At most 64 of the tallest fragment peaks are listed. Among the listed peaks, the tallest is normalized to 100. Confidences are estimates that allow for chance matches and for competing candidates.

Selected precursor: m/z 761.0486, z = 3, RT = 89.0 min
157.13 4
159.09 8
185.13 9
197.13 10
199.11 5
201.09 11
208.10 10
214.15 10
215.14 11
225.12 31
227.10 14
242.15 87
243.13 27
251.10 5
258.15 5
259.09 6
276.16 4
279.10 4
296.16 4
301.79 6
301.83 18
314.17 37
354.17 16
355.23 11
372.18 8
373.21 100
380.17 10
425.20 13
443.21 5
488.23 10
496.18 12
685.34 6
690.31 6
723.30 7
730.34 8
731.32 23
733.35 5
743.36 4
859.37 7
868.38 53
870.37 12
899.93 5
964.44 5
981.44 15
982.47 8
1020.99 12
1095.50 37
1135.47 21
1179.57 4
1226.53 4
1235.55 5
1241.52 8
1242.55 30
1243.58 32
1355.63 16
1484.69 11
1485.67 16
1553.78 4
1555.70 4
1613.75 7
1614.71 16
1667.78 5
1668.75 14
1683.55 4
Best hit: IQLEALEELFNLHNEDPEK
Reliability: 0.99
PTMs: none
Formula: C101H157N25O35
Monoisotopic mass: 2280.1274 Da
Mass error: -1.5 ppm
Share of listed intensity explained: 66%
Species: Sordaria macrospora
Precursor neutral mass: 2280.124 Da
Matched peaks:
  373.21 y3
  242.15 b2
  868.38 y7
  314.17 LEA internal
  1095.50 y9
  225.12 b2-NH3
  1242.55 y10
  243.13 LE internal
  731.32 y6
  354.17 LEE-H2O internal
  1355.63 y11
  227.10 PE internal
  496.18 HNED internal
  1484.69 y12
  355.23 b3
  201.09 EA internal
  215.14 LE-CO internal
  214.15 a2
  488.23 y4
  185.13 AL internal
  372.18 LEE internal
  1613.75 y13
  259.09 EE internal
  258.15 y2-H2O
  964.44 y8-NH3
  199.11 PE-CO internal
  443.21 EALE internal
  157.13 AL-CO internal
  276.16 y2
  296.16 LEA-H2O internal

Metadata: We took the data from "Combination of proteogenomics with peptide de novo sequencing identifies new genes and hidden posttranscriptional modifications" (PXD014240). The sample originates from Sordaria macrospora. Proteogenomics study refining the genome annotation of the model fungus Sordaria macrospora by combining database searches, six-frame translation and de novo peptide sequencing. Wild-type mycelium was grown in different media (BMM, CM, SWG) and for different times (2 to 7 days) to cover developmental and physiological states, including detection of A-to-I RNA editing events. Sample details: strain: R19027 (wild type); genotype: wild type; genome: PRJNA391581; material: mycelium; time: 7 days; medium: BMM liquid medium; method: trypsin digestion, pH 8. The protein sample was treated with trypsin for digestion.